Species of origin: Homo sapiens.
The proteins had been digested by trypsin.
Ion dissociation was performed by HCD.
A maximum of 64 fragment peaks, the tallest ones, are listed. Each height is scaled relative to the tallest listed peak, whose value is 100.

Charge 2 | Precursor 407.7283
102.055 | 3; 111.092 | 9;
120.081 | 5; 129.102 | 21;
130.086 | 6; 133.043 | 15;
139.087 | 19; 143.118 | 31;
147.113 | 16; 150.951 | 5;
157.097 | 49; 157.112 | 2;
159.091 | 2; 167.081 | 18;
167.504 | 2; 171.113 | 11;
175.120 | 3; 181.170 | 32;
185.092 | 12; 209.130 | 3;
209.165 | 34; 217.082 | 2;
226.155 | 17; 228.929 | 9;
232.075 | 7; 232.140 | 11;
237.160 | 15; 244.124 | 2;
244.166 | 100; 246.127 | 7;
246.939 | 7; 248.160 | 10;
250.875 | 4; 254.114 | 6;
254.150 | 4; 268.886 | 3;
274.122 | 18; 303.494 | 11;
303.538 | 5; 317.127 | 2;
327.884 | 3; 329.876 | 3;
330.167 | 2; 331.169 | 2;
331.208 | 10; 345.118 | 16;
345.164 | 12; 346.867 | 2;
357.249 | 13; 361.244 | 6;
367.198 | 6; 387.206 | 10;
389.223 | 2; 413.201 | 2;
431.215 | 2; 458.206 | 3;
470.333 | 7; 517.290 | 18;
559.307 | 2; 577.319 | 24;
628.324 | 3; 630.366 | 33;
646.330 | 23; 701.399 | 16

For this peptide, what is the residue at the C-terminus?
That is lysine (K).

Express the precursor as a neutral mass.
First m/z − 1.00728, then × 2: 813.442 Da.

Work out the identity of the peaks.
y1 +K (147.113), y2 +P (244.166), y3 +L (357.249), y4 +L (470.333), y5 +C[Carbamidomethyl] (630.366), y6 +A (701.399), b2 +[Acetyl]-AA (185.092), b4 +C[Carbamidomethyl]L (458.206), y1-H2O (129.102), y1-NH3 (130.086), y2-H2O (226.155), b2-H2O (167.081), a2 (157.097), a3 (317.127), internal C[Carbamidomethyl]LL (387.206), immonium C(cam) (133.043)

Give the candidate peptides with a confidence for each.
[Acetyl]-AAC[Carbamidomethyl]LLPK
Confidence: fairly confident

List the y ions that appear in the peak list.
y1, y2, y3, y4, y5 and y6.

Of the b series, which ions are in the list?
b2 and b4.

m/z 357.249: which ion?
Identity of m/z 357.249: y3 - the last 3 residues (LPK), charge 1+.